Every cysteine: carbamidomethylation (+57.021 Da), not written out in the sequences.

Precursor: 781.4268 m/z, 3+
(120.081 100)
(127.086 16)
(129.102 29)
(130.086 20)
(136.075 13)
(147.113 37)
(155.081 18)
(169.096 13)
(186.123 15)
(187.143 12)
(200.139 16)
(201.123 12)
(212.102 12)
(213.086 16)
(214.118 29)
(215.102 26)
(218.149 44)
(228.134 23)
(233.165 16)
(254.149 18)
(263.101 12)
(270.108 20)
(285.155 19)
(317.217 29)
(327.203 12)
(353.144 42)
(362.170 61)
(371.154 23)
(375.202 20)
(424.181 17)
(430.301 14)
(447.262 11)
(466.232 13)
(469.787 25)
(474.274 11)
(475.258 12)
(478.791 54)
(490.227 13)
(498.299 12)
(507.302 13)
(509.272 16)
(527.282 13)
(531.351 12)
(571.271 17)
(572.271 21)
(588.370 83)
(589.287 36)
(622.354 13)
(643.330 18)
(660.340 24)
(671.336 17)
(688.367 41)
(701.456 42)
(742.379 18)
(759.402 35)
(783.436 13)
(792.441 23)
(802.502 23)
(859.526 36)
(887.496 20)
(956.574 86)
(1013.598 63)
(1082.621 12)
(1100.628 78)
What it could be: {"VDFINVAPDGTLSGPGTIGTIVAK": "99%"}
Modified residues: none
Calculated monoisotopic mass: 2341.2529 Da
Precursor mass error: +2.4 ppm
Explained intensity: 84%
Bonds covered: 17 of 23
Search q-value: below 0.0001
Measured neutral mass: 2341.259 Da
Residues the ladder does not order: V1-D2, N5-V6, P8-L12
What each peak is:
* 147.113 = y1
* 218.149 = y2
* 317.217 = y3
* 430.301 = y4
* 531.351 = y5
* 588.370 = y6
* 701.456 = y7
* 802.502 = y8
* 859.526 = y9
* 956.574 = y10
* 478.791 = y10 2+
* 1013.598 = y11
* 507.302 = y11 2+
* 1100.628 = y12
* 792.441 = y17 2+
* 215.102 = b2
* 362.170 = b3
* 475.258 = b4
* 688.367 = b6
* 759.402 = b7
* 129.102 = y1-H2O
* 130.086 = y1-NH3
* 200.139 = y2-H2O
* 201.123 = y2-NH3
* 469.787 = y10-H2O 2+
* 498.299 = y11-H2O 2+
* 1082.621 = y12-H2O
* 783.436 = y17-H2O 2+
* 572.271 = b5-NH3
* 671.336 = b6-NH3
* 742.379 = b7-NH3
* 447.262 = a4
* 127.086 = internal-GP-CO
* 155.081 = internal-GP
* 169.096 = internal-AP
* 186.123 = internal-NV-CO
* 212.102 = internal-GPG
* 213.086 = internal-PD
* 214.118 = internal-NV
* 228.134 = internal-IN
* 263.101 = internal-DF
* 270.108 = internal-PDG
* 285.155 = internal-NVA
* 327.203 = internal-INV
* 371.154 = internal-PDGT
* 375.202 = internal-FIN
* 490.227 = internal-DFIN
* 527.282 = internal-PGTIGT
* 571.271 = internal-PDGTLS
* 120.081 = Imm-F

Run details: Proteolytic enzyme: trypsin. Measured on Q Exactive (HCD).